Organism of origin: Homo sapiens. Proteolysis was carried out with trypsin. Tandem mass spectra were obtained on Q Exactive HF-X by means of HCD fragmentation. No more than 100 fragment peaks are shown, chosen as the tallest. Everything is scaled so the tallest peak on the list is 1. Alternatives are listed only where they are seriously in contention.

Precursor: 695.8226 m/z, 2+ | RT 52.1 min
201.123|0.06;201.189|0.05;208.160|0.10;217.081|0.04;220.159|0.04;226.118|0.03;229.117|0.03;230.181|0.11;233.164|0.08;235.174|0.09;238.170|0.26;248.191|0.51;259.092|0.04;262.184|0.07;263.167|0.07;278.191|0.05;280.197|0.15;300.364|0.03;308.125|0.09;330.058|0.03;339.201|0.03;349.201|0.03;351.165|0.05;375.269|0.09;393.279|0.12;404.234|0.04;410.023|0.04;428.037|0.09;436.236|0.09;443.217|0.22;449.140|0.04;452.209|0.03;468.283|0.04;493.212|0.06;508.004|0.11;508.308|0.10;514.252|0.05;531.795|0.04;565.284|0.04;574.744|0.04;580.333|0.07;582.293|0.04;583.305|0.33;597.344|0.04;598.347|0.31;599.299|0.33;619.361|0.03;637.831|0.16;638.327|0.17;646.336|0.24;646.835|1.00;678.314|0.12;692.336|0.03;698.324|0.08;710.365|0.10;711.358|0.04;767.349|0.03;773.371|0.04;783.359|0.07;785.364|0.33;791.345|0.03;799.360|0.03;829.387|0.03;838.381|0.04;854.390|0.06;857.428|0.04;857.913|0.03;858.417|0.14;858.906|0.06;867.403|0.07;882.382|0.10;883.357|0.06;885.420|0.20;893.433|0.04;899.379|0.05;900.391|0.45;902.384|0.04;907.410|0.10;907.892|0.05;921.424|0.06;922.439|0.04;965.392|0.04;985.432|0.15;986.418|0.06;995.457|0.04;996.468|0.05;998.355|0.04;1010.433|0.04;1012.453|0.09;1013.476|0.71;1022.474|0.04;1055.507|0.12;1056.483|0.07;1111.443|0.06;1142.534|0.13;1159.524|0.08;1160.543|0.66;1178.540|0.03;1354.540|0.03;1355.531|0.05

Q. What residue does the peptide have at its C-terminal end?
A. That is lysine (K).

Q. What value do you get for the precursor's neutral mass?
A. The calculation (m/z − 1.00728) × 2 returns 1389.631 Da.

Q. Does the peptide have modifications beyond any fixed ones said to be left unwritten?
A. Yes, it is modified: a SILAC label on K1, phosphorylation on S8 and a SILAC label on K11.

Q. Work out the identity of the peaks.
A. 238.170 y2, 998.355 y8, 1111.443 y9, 280.197 b2, 393.279 b3, 508.308 b4, 710.365 b6, 857.428 b7, 220.159 y2-18, 349.201 y3-18, 436.236 y4-98, 583.305 y5-98, 698.324 y6-98, 785.364 y7-98, 900.391 y8-98, 1013.476 y9-98, 1160.543 y10-98, 262.184 b2-18, 263.167 b2-17, 375.269 b3-18, 1055.507 b9-98, 1142.534 b10-98, 646.835 parent-98^2, 201.123 internal ID-28, 217.081 internal ES, 229.117 internal ID

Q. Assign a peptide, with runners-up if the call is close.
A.
- K[+4.0251]FIDSDFS[+79.9663]ESK[+4.0251] (strong, 95%)